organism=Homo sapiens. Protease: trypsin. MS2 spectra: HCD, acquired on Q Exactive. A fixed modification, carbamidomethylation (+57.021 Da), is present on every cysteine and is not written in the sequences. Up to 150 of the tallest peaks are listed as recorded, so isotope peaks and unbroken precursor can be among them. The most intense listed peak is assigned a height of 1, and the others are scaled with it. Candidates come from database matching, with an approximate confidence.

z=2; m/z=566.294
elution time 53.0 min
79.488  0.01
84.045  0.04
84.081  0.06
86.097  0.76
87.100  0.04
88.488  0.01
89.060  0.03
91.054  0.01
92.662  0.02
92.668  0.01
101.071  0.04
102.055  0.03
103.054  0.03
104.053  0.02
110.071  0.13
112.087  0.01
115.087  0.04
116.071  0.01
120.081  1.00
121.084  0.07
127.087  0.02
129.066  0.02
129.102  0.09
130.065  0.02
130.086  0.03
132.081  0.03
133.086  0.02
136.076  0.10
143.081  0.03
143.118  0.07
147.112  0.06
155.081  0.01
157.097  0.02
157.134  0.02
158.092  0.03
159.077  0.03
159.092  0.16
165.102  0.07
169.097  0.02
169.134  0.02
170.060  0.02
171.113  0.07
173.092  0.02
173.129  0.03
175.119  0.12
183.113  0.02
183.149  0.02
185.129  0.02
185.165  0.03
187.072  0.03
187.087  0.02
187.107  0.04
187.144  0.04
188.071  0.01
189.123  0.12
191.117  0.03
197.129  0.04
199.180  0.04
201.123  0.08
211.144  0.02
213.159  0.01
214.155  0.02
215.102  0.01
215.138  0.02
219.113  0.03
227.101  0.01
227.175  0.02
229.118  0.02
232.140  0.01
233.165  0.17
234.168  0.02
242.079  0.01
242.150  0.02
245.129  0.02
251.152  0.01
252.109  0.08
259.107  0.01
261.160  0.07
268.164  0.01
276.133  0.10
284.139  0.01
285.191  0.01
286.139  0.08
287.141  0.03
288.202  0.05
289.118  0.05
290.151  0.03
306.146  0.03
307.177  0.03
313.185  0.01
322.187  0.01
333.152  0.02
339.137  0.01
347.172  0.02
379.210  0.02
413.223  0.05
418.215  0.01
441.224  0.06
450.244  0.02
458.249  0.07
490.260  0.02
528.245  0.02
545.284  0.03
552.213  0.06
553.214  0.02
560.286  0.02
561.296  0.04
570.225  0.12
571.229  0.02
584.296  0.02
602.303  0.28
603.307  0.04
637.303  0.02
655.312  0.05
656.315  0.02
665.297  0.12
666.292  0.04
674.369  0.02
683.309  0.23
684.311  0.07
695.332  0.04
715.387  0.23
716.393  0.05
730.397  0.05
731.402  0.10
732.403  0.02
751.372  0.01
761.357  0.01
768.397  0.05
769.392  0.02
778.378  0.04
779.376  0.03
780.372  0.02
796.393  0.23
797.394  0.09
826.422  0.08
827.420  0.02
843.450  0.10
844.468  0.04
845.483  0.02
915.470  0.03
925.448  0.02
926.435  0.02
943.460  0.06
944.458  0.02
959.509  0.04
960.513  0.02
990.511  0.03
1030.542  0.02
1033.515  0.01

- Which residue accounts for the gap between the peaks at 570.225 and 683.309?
  Peak-to-peak difference 113.084; matches leucine or isoleucine (L/I), residue mass 113.084.

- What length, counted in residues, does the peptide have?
  A total of 11 residues.

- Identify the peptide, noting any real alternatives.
  HNSSGSILFLG
Confidence: high
Other possibilities: n/a

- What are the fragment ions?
  immonium F (120.081), immonium L/I (86.097), b7+ (683.309), b8+ (796.393), int(LF-CO) (233.165), immonium H (110.071), b7-H2O+ (665.297), b6+ (570.225), y2+ (189.123), b8+ M+1 (797.394), int(SI) (201.123), b2+ (252.109), b7+ M+1 (684.311), int(LF) (261.160), y2-H2O+ (171.113), immonium F M+1 (121.084), b9+ (943.460), b6-H2O+ (552.213), a7+ (655.312), a8+ (768.397), immonium L/I M+1 (87.100), b8-H2O+ (778.378), int(IL-CO) (199.180), a9+ (915.470), b8-H2O+ M+1 (779.376), int(SI-CO) (173.129), b6+ M+1 (571.229), a7+ M+1 (656.315), b9-NH3+ (926.435), b9-H2O+ (925.448), int(LF-CO) M+1 (234.168), int(IL) (227.175), b6-H2O+ M+1 (553.214), b9+ M+1 (944.458), b7-H2O++ (333.152), int(SI-H2O) (183.113), b3+ (339.137)

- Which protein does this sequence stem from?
  Leukocyte elastase inhibitor (SERPINB1, P30740), residues 364 to 374.